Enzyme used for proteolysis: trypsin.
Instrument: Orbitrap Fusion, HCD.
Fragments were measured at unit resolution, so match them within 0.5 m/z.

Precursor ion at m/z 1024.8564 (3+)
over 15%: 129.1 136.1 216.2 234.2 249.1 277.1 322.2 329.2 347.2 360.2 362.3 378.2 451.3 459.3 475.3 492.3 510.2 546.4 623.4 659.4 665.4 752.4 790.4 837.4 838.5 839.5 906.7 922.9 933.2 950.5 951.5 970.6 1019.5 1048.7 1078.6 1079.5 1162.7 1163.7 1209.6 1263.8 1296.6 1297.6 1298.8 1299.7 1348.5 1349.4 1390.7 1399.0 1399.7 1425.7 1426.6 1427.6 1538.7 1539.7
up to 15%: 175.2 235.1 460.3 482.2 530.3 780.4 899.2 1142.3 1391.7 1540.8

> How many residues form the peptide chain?
Peptide length = 27 residues.

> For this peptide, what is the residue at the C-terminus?
Lysine (K)

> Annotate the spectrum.
234.2 → y_2 +SK
362.3 → y_3 +Q
475.3 → y_4 +I
546.4 → y_5 +A
659.4 → y_6 +L
790.4 → y_7 +M
1162.7 → y_10 +DEQ
1390.7 → y_12 +EV
623.4 → y_16(3+)
1298.8 → y_23(2+)
1348.5 → y_24(2+) +V
1399.0 → y_25(2+) +T
933.2 → y_25(3+)
277.1 → b_2 +YL
378.2 → b_3 +T
906.7 → b_16(2+)
1142.3 → b_20(2+)
129.1 → y_1-H2O
216.2 → y_2-H2O
360.2 → b_3-H2O
459.3 → b_4-H2O
530.3 → b_5-H2O
249.1 → a_2
136.1 → Imm-Y
1391.7 → y_12 M+1

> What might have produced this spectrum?
1) YLTVATVFRGPMSMKEVDEQMLAIQSK: 99%